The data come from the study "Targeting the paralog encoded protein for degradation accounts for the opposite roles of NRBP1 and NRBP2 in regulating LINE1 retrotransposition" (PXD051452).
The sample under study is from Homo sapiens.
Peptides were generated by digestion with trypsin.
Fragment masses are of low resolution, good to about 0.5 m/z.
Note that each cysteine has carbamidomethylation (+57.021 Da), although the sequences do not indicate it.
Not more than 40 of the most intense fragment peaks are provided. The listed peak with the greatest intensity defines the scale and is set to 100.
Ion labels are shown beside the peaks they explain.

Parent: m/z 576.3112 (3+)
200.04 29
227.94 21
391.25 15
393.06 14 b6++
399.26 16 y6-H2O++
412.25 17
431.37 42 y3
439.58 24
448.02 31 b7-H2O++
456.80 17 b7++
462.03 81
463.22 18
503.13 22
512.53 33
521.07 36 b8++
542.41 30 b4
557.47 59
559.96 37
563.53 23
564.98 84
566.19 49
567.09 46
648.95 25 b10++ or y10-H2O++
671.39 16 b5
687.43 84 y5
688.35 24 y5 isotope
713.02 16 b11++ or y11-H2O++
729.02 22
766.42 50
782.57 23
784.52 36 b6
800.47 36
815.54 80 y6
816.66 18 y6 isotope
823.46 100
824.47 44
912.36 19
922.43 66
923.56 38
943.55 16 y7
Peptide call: RKQEELQQLE[Methyl]QQR 80% / other 20%
Measured neutral mass: 1725.912 Da